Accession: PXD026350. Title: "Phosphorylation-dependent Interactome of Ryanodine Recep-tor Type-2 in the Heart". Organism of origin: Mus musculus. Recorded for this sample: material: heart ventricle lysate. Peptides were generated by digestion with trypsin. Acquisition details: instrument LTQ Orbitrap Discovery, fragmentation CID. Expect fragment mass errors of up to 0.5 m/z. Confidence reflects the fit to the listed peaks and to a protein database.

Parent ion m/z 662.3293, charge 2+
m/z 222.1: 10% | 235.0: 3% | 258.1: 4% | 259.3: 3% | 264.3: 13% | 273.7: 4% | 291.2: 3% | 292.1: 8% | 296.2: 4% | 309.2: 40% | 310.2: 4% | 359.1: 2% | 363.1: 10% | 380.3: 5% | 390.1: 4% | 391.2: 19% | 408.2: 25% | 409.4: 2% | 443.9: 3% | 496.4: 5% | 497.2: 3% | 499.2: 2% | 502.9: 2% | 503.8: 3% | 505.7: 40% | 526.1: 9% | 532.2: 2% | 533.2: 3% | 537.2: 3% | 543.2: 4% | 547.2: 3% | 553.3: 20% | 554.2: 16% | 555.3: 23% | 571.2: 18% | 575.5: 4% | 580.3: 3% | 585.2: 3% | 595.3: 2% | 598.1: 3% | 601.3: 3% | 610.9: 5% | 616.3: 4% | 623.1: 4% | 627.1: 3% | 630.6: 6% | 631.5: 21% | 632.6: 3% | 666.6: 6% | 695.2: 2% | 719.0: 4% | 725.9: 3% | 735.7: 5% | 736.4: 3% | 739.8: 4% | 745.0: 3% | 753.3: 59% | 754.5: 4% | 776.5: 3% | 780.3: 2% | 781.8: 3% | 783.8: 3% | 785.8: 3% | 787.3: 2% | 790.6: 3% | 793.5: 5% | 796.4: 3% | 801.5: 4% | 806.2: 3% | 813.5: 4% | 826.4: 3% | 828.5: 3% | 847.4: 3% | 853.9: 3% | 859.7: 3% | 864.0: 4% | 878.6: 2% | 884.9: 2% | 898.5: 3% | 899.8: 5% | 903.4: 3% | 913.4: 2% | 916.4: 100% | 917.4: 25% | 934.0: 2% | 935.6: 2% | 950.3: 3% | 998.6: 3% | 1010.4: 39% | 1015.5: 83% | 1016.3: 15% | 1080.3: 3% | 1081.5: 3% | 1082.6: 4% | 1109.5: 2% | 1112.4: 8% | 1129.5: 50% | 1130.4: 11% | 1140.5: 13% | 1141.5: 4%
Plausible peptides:
1. [Carbamidomethyl]-HNVYSIYNTR: 60%
2. H[Carbamidomethyl]NVYSIYNTR: 25%
The fragments leave the site open.
Source protein: Ryanodine receptor 2 (Ryr2, E9Q401) | Measured neutral mass: 1322.644 Da
Assignments for the first candidate:
ion	m/z
y2-H2O	258.1
b2-NH3	292.1
b2	309.2
b3-NH3	391.2
b3	408.2
b3 13C	409.4
a4	543.2
y4	553.3
b4	571.2
y6	753.3
y6 13C	754.5
y7	916.4
y8	1015.5
y8 13C	1016.3
y9	1129.5
y9 13C	1130.4